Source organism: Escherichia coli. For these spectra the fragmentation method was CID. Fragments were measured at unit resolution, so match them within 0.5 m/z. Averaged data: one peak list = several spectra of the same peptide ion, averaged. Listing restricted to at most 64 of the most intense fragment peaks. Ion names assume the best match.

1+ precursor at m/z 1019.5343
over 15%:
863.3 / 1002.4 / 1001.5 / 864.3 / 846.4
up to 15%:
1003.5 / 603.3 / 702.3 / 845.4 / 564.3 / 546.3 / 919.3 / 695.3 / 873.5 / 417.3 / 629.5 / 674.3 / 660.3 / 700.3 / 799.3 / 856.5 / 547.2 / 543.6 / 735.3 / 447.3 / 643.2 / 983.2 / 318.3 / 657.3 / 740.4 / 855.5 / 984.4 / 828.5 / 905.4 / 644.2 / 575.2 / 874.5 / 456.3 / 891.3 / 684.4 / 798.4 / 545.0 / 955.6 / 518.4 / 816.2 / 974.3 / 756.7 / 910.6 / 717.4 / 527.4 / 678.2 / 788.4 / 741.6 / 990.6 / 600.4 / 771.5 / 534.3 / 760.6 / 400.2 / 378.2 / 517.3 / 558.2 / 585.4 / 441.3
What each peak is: 863.3 is y8 | 1002.4 is precursor-NH3 | 1001.5 is precursor-H2O | 864.3 is y8+i | 846.4 is y8-NH3 | 603.3 is b6 | 702.3 is b7 | 845.4 is a9 | 564.3 is y5 | 695.3 is y6
Candidate: GVPAMFVNGK
Reliability: 99%
Modified residues: none
Monoisotopic mass: 1018.5270 Da
Bonds covered: 5 of 9
Organism: Escherichia coli
Stretches of unproven order: G1-V2, P3-A4, N8-K10